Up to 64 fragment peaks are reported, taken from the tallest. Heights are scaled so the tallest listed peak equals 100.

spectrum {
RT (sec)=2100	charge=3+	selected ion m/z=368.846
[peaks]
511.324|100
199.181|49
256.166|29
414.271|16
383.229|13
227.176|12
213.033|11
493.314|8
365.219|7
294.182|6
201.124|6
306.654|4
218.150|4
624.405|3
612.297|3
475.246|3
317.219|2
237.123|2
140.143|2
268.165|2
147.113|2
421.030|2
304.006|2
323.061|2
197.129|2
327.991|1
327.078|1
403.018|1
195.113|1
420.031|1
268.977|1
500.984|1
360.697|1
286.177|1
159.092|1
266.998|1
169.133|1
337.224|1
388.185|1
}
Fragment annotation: 475.246 [y3]; 612.297 [y4]; 306.654 [y4++]; 388.185 [y5++]; 201.124 [a2]; 159.092 [imm. W]
Rank 1: DITYHNWR
Assignment confidence: 0.90
Mods: none
Formula: C50H69N15O14
Calculated monoisotopic mass: 1103.5148 Da
Share of listed intensity explained: 6%
Cleavages seen: 3 of 7
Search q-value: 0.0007
From protein: Phosphodiesterase (pde6c, Q6P4P8)
Protein positions: 553-560
Organism: Danio rerio
Precursor neutral mass: 1103.516 Da

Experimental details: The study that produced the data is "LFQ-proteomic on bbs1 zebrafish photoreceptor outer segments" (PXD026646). This one is from Danio rerio. Sample conditions: material: photoreceptor outer segments (retina); genotype: wild type sibling; time: adult, 5 months; extract: sucrose gradient enriched outer segments. Proteins were digested with trypsin. The fragmentation method was HCD, and the measurements were made on Q Exactive HF.